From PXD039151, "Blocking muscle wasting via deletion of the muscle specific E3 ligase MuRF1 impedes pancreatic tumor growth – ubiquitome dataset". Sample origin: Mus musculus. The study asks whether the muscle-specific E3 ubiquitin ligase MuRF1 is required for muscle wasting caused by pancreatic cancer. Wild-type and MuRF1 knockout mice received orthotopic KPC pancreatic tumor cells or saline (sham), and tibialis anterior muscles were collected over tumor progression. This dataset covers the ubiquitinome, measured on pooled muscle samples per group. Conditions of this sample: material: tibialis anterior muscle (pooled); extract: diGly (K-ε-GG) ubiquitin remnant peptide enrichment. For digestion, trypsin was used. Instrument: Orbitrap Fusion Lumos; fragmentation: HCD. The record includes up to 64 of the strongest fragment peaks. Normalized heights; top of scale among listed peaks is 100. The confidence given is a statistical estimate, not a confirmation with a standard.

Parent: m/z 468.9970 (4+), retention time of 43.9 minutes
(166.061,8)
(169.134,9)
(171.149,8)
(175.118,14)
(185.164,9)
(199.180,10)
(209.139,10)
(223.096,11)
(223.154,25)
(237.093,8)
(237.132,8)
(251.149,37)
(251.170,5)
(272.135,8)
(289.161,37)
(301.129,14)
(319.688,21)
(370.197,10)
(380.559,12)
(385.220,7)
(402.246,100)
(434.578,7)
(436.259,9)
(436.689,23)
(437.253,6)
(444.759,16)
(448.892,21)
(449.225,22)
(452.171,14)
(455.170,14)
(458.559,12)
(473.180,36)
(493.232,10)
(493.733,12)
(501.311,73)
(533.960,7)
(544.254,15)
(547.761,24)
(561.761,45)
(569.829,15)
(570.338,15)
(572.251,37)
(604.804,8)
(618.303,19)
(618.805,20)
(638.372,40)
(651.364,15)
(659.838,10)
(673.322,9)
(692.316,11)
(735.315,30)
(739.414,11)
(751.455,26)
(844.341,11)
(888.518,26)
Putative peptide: M[Oxidation]GAQS[Dehydrated]VYHLHIHVLGGR - probable, 85%; else another sequence or form - outside chance, 15%
PTMs: oxidation on M1 and dehydration on S5
Theoretical neutral mass: 1871.9577 Da
Bond coverage: 11 of 16
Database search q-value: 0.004
Taxon: Mus musculus
Precursor neutral mass: 1871.959 Da
Order taken from the database: M1-S5
Explained peaks:
y1 175.118
y3 289.161
y4 402.246
y5 501.311
y6 638.372
y6^2 319.688
y7 751.455
y8 888.518
y8^2 444.759
y10^2 569.829
y11^2 651.364
y11^3 434.578
b5 473.180
b6 572.251
b7 735.315
b8^2 436.689
b9^2 493.232
b10^2 561.761
b11^2 618.303
y3-17 272.135
y4-17 385.220
b5-18 455.170
a6 544.254
internal HV-28 209.139
internal HL-28 223.154
internal HV 237.132
internal HL 251.149
internal YH 301.129
b11^2 13C 618.805